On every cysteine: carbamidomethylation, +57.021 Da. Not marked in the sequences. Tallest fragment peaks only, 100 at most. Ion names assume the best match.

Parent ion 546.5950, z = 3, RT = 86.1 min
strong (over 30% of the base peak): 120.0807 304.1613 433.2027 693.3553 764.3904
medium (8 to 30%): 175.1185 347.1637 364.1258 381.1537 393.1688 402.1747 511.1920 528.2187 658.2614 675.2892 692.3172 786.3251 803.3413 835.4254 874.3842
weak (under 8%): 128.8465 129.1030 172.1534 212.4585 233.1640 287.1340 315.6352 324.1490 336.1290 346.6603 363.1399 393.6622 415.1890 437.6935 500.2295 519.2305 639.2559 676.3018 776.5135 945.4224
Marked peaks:
175.1185	y1+
304.1613	y2+
433.2027	y3+
693.3553	y5+
764.3904	y6+
835.4254	y7+
381.1537	b3+
528.2187	b4+
675.2892	b5+
803.3413	b6+
402.1747	b6++
874.3842	b7+
437.6935	b7++
945.4224	b8+
287.1340	y2-NH3+
415.1890	y3-H2O+
363.1399	b3-H2O+
364.1258	b3-NH3+
511.1920	b4-NH3+
658.2614	b5-NH3+
786.3251	b6-NH3+
393.1688	b6-H2O++
393.6622	b6-NH3++
120.0807	imm F
Candidate peptides: {"QDHFFQAAFLEER": "99%"}
PTMs: none | Theoretical neutral mass: 1636.7634 Da | Mass error: -0.1 ppm | Matched intensity: 83% | Cleavages seen: 9 of 12 | Protein: Pleckstrin (PLEK, P08567) | Species: Homo sapiens | Neutral mass: 1636.763 Da

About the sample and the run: In terms of species, the sample is from Homo sapiens. Experimental condition: material: L-PRF conditioned medium; extract: conditioned medium, 3 kDa ultrafiltration. Proteolytic enzyme: trypsin. Acquisition details: instrument LTQ Orbitrap Elite, fragmentation HCD.